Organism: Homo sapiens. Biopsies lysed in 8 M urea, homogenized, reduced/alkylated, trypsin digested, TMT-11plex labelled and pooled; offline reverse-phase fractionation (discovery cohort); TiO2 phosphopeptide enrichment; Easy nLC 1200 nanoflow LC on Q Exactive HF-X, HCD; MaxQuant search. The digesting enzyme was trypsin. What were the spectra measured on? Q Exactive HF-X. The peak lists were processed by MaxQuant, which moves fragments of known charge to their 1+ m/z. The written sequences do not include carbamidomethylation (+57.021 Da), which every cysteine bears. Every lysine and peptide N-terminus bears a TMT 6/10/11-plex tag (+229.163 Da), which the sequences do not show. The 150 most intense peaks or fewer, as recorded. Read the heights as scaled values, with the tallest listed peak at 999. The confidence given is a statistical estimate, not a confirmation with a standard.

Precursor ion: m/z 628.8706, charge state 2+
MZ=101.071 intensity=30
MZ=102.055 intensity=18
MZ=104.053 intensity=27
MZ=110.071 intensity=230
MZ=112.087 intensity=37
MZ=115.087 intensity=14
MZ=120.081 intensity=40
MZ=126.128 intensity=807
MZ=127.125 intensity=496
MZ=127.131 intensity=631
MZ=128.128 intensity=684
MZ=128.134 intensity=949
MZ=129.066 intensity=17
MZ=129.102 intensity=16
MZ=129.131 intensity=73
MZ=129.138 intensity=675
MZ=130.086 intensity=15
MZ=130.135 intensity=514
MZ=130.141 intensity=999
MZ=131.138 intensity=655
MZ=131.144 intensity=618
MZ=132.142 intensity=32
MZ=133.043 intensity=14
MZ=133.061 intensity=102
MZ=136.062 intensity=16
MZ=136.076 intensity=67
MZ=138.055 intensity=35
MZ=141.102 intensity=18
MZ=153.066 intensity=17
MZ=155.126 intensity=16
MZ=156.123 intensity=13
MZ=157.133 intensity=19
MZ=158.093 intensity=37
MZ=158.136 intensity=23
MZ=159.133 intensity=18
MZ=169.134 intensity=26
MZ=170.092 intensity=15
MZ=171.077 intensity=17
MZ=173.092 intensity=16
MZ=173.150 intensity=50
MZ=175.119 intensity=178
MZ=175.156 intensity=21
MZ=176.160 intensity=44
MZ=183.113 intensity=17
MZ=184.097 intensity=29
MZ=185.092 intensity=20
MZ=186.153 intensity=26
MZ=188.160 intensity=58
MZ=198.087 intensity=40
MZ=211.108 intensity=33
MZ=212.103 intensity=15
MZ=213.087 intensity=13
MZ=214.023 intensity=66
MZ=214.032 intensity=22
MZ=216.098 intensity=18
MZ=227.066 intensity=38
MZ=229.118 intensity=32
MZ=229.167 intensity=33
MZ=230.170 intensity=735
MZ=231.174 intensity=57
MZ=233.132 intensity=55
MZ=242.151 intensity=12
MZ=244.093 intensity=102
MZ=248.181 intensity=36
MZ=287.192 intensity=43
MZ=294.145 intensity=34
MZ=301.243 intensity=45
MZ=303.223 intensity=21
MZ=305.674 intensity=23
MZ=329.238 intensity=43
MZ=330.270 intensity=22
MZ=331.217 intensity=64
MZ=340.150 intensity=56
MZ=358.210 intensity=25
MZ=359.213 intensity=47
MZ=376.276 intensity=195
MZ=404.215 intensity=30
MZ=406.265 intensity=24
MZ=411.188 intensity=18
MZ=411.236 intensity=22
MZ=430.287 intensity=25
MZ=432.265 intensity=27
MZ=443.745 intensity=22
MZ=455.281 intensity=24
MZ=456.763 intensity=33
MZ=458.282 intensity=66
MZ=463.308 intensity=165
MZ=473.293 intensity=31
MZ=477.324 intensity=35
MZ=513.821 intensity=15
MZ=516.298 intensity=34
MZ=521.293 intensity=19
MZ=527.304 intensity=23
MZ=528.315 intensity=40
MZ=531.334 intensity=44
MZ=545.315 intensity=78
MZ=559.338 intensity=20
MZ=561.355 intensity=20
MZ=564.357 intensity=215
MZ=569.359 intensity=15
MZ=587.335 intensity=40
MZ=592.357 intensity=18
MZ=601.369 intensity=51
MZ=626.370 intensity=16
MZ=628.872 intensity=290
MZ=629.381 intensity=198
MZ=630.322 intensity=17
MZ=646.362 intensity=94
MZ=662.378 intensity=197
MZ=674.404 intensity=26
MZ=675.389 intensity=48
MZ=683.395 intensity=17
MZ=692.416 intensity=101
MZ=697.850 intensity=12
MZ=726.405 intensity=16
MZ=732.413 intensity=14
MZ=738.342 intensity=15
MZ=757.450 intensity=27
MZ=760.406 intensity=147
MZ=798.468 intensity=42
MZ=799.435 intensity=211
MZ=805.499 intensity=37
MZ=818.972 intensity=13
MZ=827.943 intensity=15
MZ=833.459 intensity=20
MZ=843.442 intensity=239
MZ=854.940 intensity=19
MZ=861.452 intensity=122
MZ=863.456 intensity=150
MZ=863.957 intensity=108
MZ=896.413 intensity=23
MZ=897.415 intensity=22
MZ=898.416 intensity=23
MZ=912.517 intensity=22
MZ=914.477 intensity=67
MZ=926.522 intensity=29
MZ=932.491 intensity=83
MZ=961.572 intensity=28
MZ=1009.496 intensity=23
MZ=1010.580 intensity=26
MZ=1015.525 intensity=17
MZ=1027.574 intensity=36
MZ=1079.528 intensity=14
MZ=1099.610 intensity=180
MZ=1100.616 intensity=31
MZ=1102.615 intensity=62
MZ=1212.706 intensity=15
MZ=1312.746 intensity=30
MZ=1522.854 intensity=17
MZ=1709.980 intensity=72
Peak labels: y1 (175.12) | y6 (726.41) | y8 (926.52) | b1 (331.22) | b2 (432.27) | b3 (531.33) | b4 (662.38) | b5 (799.44) | b6 (912.52) | b6++ (456.76) | y1-NH3 (158.09) | a1 (303.22) | parent++ (628.87) | immonium M (104.05) | immonium H (110.07) | immonium R-NH3 (112.09) | intact tag (230.17) | tag reporter (126.13) | tag reporter (127.13) | tag reporter (127.13) | tag reporter (128.13) | tag reporter (128.13) | tag reporter (129.13) | tag reporter (129.14) | tag reporter (130.14) | tag reporter (130.14) | tag reporter (131.14) | tag reporter (131.14) | tag reporter M+1 (132.14) | intact tag M+1 (231.17)
Peptide call: TTVMHLVAR
Est. probability: 0.99
Next best: nothing close
Modified residues: only the fixed ones
Calculated mass: 1255.7274 Da
Precursor error: -0.6 ppm
Share of listed intensity explained: 64%
Backbone bonds with an ion: 7 of 8
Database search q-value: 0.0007
Protein: Ubiquitin-like protein 3 (UBL3, O95164)
Order taken from the database: V7-A8